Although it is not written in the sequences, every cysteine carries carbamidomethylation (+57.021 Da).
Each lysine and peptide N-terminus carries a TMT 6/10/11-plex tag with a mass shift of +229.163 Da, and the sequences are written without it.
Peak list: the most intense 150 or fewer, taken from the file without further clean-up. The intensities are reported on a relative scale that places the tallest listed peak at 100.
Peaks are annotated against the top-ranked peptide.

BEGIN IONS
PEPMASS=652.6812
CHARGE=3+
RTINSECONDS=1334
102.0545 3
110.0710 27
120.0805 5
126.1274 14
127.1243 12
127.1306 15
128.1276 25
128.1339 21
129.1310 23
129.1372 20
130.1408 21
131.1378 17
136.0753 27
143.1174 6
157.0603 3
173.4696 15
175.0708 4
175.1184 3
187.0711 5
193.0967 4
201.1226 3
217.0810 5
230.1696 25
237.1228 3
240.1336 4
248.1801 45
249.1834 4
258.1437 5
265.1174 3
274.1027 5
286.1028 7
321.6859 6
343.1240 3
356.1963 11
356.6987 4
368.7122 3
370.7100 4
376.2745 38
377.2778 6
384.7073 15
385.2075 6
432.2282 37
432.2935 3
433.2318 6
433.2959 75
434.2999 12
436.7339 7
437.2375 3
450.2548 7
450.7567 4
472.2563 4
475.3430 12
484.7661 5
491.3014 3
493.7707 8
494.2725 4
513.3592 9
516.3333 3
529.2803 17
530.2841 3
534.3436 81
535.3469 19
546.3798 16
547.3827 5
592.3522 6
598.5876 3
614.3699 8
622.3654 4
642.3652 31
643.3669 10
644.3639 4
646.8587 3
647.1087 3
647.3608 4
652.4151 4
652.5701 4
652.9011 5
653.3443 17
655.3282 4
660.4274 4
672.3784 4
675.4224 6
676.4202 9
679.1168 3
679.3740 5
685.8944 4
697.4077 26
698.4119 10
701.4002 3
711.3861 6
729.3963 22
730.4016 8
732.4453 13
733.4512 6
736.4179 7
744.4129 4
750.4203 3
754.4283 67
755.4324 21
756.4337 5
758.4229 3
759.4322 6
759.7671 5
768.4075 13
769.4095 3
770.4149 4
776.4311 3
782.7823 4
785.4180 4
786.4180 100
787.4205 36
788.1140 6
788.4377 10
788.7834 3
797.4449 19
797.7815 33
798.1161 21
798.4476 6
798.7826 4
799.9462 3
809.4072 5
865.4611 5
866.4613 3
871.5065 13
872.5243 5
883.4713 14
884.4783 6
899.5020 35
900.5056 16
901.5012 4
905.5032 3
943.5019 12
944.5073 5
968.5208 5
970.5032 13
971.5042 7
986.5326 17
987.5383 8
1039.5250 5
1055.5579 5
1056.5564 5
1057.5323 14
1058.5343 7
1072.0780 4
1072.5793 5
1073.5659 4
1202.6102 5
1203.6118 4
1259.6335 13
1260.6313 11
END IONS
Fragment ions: {"376.2745": "y1", "433.2959": "y2", "534.3436": "y3", "697.4077": "y4", "754.4283": "y5", "883.4713": "y6", "970.5032": "y7", "1057.5323": "y8", "432.2282": "b2", "529.2803": "b3", "642.3652": "b4", "729.3963": "b5", "786.4180": "b6", "899.5020": "b7", "986.5326": "b8", "1073.5659": "b9", "1202.6102": "b10", "1259.6335": "b11", "516.3333": "y3-H2O", "736.4179": "y5-H2O", "368.7122": "y5-H2O 2+", "865.4611": "y6-H2O", "1039.5250": "y8-H2O", "711.3861": "b5-H2O", "768.4075": "b6-H2O", "968.5208": "b8-H2O", "1055.5579": "b9-H2O", "614.3699": "a4", "701.4002": "a5", "758.4229": "a6", "871.5065": "a7", "157.0603": "internal SS-H2O", "175.0708": "internal SS", "187.0711": "internal EG", "201.1226": "internal LS", "217.0810": "internal SE", "237.1228": "internal YT-CO", "240.1336": "internal LSG-H2O", "258.1437": "internal LSG", "265.1174": "internal YT", "274.1027": "internal SEG", "102.0545": "imm. E", "136.0753": "imm. Y", "230.1696": "cleaved tag", "126.1274": "reporter", "127.1243": "reporter", "127.1306": "reporter", "128.1276": "reporter", "128.1339": "reporter", "129.1310": "reporter", "129.1372": "reporter", "130.1408": "reporter", "131.1378": "reporter", "377.2778": "y1 13C", "433.2318": "b2 13C", "434.2999": "y2 13C", "530.2841": "b3 13C", "535.3469": "y3 13C", "643.3669": "b4 13C", "698.4119": "y4 13C", "730.4016": "b5 13C", "755.4324": "y5 13C", "756.4337": "y5 13C2", "769.4095": "b6-H2O 13C", "787.4205": "b6 13C", "866.4613": "y6-H2O 13C", "884.4783": "y6 13C", "900.5056": "b7 13C", "901.5012": "b7 13C2", "971.5042": "y7 13C", "987.5383": "b8 13C", "1056.5564": "b9-H2O 13C", "1058.5343": "y8 13C", "1203.6118": "b10 13C", "1260.6313": "b11 13C"}
Best candidate: SDPLSGISSEGYTGK - 99%
Monoisotopic mass: 1955.0253 Da | Precursor error: -1.8 ppm | Share of listed intensity explained: 68% | Cleavages seen: 13 of 14 | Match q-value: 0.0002 | Precursor neutral mass: 1955.022 Da | Order not shown by the fragments: S1-D2

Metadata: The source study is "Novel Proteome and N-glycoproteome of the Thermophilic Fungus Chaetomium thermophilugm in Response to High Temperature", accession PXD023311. Species: Thermochaetoides thermophila. Experimental condition: strain: CGMCC 3.17990; material: mycelium; medium: CCM medium; time: 3 days growth; temperature: 30, 50 and 55 °C mixed in one TMT set; fraction: 9. The proteins underwent trypsin digestion. Data were collected with HCD fragmentation on Q Exactive Plus.